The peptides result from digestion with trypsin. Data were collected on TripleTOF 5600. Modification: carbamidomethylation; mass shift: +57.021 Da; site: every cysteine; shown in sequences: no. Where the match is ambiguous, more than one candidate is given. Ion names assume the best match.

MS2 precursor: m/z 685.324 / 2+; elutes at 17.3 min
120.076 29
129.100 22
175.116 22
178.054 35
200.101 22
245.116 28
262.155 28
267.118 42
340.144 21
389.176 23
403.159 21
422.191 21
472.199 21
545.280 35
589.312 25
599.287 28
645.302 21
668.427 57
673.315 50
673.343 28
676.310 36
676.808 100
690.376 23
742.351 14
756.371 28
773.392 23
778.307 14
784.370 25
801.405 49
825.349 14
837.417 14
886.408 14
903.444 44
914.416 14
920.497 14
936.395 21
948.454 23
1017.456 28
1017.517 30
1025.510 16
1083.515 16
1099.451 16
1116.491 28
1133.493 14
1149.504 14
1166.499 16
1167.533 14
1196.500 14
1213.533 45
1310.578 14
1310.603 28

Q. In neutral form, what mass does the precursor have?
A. Result 1368.633 Da; calc: (m/z − 1.00728) × 2.

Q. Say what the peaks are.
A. y1 175.116; y2 262.155; y9 1116.491; y10 1213.533; b4 545.280; b6 673.343; b7 801.405; b8 948.454; y8-NH3 936.395; y9-NH3 1099.451; y10-NH3 1196.500; b5-NH3 599.287; b7-NH3 784.370; p-H2O²⁺ 676.310; p-NH3²⁺ 676.808; internal PYQAGQ 645.302

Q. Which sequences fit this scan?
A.
  RPYQAGQFCSR (0.99)

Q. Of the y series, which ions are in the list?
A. y1, y2, y9 and y10.

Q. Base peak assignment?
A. The ion p-NH3²⁺ accounts for m/z 676.808: the whole peptide after loss of ammonia.

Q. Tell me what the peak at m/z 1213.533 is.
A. It is y10 at m/z 1213.533: the last 10 residues (PYQAGQFCSR), charge 1+.

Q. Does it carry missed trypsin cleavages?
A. Zero missed sites.